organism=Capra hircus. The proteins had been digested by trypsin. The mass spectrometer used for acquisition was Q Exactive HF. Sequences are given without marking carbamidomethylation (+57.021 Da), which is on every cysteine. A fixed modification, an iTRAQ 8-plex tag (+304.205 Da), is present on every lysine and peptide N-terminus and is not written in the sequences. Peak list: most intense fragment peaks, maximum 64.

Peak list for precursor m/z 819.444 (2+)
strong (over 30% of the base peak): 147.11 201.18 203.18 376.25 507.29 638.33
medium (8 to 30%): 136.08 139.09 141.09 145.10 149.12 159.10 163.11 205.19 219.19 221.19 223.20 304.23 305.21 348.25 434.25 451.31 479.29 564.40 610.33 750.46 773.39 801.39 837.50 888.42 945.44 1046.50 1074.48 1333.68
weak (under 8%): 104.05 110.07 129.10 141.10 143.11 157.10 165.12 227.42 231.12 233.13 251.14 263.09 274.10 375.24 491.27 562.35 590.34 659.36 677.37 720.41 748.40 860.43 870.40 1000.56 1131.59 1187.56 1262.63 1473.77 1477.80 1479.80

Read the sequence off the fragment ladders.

The precursor, m/z 819.444 with charge state 2+, has neutral mass 1636.873 Da.

y series, read from the C-terminus, starting from water plus a proton (19.018):
y1 451.31: +432.29 = K(+304.21)
y2 564.40: +113.09 = L/I
y ion 750.46: +186.06 = perhaps W, or A + D, or E + G (order unknown)
y ion 837.50: +87.04 = S
y ion 1000.56: +163.06 = Y
y ion 1131.59: +131.03 = M
y ion 1262.63: +131.04 = M
Remainder from the last y ion to MH+: 375.25 = A with the terminal +304.21

b ladder (N-terminus first), start = proton (1.007):
b1 376.25: +375.24 = A with the terminal +304.21
b2 507.29: +131.04 = M
b3 638.33: +131.04 = M
b4 801.39: +163.06 = Y
b5 888.42: +87.03 = S
b6 945.44: +57.02 = G
b7 1074.48: +129.04 = E
b8 1187.56: +113.08 = L/I
From the final b ion to the whole peptide (MH+ minus water): 432.31 = K(+304.21)

Match = AMMYSGELK, mass (calc.) = 1636.878 Da. The steps do not tell L from I, so the letters chosen there are not shown by the ladders.

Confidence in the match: confident, 99%
Fragment ions:
451.31  y1+
564.40  y2+
750.46  y4+
837.50  y5+
1000.56  y6+
1131.59  y7+
1262.63  y8+
376.25  b1+
507.29  b2+
638.33  b3+
801.39  b4+
888.42  b5+
945.44  b6+
1074.48  b7+
1187.56  b8+
870.40  b5-H2O+
348.25  a1+
479.29  a2+
610.33  a3+
773.39  a4+
263.09  MM internal
274.10  SGE internal
104.05  immonium M
136.08  immonium Y
305.21  cleaved tag